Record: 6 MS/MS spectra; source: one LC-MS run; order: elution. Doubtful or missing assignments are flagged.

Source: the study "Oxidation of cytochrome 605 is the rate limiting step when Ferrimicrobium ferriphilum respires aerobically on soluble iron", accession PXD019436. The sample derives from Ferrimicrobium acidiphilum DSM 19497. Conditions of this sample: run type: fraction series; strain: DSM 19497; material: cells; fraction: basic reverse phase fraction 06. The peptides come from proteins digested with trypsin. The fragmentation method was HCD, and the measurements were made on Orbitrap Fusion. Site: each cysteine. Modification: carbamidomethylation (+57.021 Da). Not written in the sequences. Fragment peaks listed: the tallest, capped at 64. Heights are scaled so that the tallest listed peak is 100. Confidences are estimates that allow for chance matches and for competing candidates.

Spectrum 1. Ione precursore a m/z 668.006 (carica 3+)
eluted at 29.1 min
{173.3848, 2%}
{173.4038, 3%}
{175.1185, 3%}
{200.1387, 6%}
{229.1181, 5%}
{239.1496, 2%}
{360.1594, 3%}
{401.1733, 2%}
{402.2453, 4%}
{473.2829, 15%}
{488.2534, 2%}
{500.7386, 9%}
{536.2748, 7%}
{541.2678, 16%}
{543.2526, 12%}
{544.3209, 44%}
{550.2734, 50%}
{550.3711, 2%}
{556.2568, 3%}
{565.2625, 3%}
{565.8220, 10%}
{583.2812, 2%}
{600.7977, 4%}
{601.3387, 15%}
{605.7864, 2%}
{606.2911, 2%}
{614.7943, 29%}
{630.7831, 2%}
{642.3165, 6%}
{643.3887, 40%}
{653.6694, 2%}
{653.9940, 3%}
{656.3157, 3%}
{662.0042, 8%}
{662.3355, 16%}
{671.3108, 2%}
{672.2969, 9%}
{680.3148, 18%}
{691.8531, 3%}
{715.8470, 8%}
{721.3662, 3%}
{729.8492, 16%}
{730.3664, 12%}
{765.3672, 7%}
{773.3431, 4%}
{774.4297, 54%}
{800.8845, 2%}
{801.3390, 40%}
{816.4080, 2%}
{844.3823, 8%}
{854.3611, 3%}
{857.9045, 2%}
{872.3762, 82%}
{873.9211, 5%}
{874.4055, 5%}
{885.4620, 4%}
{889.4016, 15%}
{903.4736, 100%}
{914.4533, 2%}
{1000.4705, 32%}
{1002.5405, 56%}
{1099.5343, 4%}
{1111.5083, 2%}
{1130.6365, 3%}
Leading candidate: VRDGDEEAKVEMVAANLR, high, 99%
Backbone bonds with an ion: 15 of 17
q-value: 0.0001
What each peak is:
175.1185: y1
200.1387: int(AK)
229.1181: int(VE)
239.1496: b2-17
360.1594: int(VEM)
401.1733: b7^2
402.2453: y3
473.2829: y4
488.2534: int(KVEM)
500.7386: b9^2
541.2678: b10-18^2
543.2526: b5
544.3209: y5
550.2734: b10^2
565.8220: y10^2
601.3387: y11^2
605.7864: b11-18^2
606.2911: b11-18^2 iso1
614.7943: b11^2
643.3887: y6
662.0042: p-18^3
662.3355: p-17^3
671.3108: b12-18^2
672.2969: b6
680.3148: b12^2
729.8492: b13^2
765.3672: b14^2
773.3431: a7
774.4297: y7
800.8845: b15^2
801.3390: b7
816.4080: y15^2
844.3823: a8
854.3611: b8-18
857.9045: b16^2
872.3762: b8
873.9211: y16^2
885.4620: y8-18
903.4736: y8
914.4533: b17^2
1000.4705: b9
1002.5405: y9
1099.5343: b10
1130.6365: y10

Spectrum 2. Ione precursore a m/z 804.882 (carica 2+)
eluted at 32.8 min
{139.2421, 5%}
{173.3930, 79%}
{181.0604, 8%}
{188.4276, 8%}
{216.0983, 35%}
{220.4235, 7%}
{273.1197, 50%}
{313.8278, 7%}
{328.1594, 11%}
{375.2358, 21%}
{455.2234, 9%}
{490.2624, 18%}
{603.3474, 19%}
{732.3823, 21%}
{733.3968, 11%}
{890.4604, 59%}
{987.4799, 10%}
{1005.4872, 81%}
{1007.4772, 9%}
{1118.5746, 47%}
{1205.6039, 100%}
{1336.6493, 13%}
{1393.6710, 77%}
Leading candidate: SQGMSLDSAEIDLSR, high, 99%
Backbone bonds with an ion: 9 of 14
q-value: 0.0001
What each peak is:
216.0983: b2
273.1197: b3
375.2358: y3
490.2624: y4
603.3474: y5
890.4604: y8
987.4799: y9-18
1005.4872: y9
1118.5746: y10
1205.6039: y11
1336.6493: y12
1393.6710: y13

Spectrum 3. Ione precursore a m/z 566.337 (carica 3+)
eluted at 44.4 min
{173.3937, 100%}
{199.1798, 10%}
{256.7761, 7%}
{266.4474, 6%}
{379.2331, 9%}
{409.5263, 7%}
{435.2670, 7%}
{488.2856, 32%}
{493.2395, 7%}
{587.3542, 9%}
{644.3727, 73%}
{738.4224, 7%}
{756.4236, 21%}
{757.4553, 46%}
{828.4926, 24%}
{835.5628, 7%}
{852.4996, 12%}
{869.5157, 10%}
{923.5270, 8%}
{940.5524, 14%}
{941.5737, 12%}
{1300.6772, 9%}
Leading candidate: ILSNLSQLAIGVAELR, fairly high, 90%
Backbone bonds with an ion: 6 of 15
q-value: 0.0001
What each peak is:
199.1798: a2
379.2331: y7^2
488.2856: y4
587.3542: y5
644.3727: y6
738.4224: b7-18
756.4236: b7
757.4553: y7
828.4926: y8
852.4996: b8-17
869.5157: b8
923.5270: b9-17
940.5524: b9
941.5737: y9

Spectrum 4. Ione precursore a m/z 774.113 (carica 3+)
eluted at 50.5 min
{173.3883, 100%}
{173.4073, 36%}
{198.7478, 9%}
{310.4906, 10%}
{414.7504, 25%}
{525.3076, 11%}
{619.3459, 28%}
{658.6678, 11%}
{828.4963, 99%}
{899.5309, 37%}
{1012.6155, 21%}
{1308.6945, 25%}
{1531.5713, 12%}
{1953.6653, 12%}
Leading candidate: IGILIEGADNGLAAIAPALTAISR, low, 60%
What each peak is:
414.7504: y8^2
828.4963: y8
899.5309: y9
1012.6155: y10

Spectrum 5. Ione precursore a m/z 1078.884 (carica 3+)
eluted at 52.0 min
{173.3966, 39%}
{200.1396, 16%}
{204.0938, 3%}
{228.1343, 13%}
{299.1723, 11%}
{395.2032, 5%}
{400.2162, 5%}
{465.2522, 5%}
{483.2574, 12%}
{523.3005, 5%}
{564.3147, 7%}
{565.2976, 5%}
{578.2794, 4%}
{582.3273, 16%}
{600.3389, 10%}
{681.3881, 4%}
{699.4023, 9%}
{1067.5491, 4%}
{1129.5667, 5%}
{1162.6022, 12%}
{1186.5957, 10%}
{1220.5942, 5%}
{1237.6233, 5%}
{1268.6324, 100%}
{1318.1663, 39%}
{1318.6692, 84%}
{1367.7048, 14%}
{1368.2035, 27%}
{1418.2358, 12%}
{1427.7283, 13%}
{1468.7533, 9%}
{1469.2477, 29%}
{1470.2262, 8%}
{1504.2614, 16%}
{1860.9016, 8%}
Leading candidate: NIATTVVPDAFFVGEFVGAIGSGYIADKYGR, fairly high, 90%
Backbone bonds with an ion: 12 of 30
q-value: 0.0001
What each peak is:
200.1396: a2
228.1343: b2
299.1723: b3
395.2032: y3
400.2162: b4
465.2522: int(AFFV)
483.2574: b5-18
523.3005: y4
582.3273: b6-18
600.3389: b6
681.3881: b7-18
699.4023: b7
1129.5667: b11
1162.6022: y22^2
1186.5957: y11
1268.6324: y24^2
1318.1663: y25^2
1318.6692: y25^2 iso1
1367.7048: y26^2
1368.2035: y26^2 iso1
1418.2358: y27^2
1427.7283: y14
1468.7533: y28^2
1469.2477: y28^2 iso1
1504.2614: y29^2

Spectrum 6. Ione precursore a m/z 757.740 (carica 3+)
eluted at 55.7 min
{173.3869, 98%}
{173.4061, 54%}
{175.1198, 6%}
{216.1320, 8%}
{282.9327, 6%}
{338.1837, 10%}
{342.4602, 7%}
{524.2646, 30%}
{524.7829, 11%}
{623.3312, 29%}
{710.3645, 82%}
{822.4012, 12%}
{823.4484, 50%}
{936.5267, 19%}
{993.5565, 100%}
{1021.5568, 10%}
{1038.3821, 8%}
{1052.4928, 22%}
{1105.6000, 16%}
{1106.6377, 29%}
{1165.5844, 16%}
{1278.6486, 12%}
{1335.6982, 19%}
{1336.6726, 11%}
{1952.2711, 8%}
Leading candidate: ETPLDENGPVLLGLLSVWYR, high, 99%
Backbone bonds with an ion: 10 of 19
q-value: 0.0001
What each peak is:
175.1198: y1
338.1837: y2
524.2646: y3
623.3312: y4
710.3645: y5
823.4484: y6
936.5267: y7
993.5565: y8
1052.4928: b10
1106.6377: y9
1165.5844: b11